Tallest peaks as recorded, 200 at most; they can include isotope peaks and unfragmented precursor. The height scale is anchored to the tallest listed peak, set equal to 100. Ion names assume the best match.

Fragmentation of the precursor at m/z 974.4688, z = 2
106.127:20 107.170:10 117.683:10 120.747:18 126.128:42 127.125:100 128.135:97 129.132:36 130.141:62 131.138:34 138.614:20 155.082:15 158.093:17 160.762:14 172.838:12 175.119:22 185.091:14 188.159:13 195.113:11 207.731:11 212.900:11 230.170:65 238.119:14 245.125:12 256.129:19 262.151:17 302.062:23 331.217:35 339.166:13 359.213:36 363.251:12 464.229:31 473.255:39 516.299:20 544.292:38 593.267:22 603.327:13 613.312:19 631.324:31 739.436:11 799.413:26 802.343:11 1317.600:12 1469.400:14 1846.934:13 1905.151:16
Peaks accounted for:
y1	175.119
y2	262.151
y4	464.229
y5	593.267
y13	1317.600
b1	359.213
b2	473.255
b3	544.292
b4	631.324
b6	799.413
y1-NH3	158.093
y2-NH3	245.125
b4-H2O	613.312
a1	331.217
a3	516.299
a4	603.327
internal PG	155.082
internal SP	185.091
internal ASP-H2O	238.119
internal ASP	256.129
intact tag	230.170
tag reporter	126.128
tag reporter	127.125
tag reporter	128.135
tag reporter	129.132
tag reporter	130.141
tag reporter	131.138
Peptide candidates:
  (+229.16)-ENASPAPGTTAEEAMSR (secure)
Modified residues: a TMT 6/10/11-plex tag on the N-terminus | Calculated mass: 1946.9207 Da | Intensity explained: 77% | Bond coverage: 9 of 16 | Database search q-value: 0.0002 | Source protein: Large proline-rich protein BAG6 (BAG6, P46379) | Position in protein: 970-986 | Protein's organism: Homo sapiens | Observed mass: 1946.923 Da | Residues whose order the peaks leave open: P5-A6, P7-E12, A14-M15

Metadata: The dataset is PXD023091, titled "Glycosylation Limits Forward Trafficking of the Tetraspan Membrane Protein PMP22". The sample comes from Homo sapiens. Enzyme used for proteolysis: trypsin. Tandem mass spectra were obtained by HCD.